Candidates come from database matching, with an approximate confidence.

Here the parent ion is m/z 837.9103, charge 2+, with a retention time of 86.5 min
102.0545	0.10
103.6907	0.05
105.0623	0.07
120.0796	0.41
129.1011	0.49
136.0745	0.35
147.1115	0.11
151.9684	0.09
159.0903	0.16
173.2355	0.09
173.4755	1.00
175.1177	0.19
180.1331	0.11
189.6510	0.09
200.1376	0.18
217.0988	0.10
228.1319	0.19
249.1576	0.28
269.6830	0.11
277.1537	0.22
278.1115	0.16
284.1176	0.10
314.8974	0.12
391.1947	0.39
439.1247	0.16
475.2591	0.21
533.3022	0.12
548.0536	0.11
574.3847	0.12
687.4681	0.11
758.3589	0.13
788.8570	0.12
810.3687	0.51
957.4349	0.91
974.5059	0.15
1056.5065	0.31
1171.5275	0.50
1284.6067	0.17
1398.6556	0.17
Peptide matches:
1. LYNLDVFGYDVNSR | 0.99
Chemical formula: C76H111N19O24
Explained intensity: 58%
Cleavages seen: 8 of 13
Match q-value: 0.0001
Labelled peaks:
m/z 175.1177: y1
m/z 475.2591: y4
m/z 810.3687: y7
m/z 957.4349: y8
m/z 1056.5065: y9
m/z 1171.5275: y10
m/z 1284.6067: y11
m/z 1398.6556: y12
m/z 277.1537: b2
m/z 391.1947: b3
m/z 249.1576: a2
m/z 200.1376: int. NL-CO
m/z 228.1319: int. NL
m/z 278.1115: int. YN
m/z 120.0796: imm. F
m/z 136.0745: imm. Y

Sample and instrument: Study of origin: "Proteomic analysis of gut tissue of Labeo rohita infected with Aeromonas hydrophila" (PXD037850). Sample species: Labeo rohita. Sample conditions: material: intestine tissue; treatment: vehicle (PBS injection); time: 48 hours post infection. The digestion used trypsin. Fragment spectra were generated by HCD and measured on Orbitrap Fusion.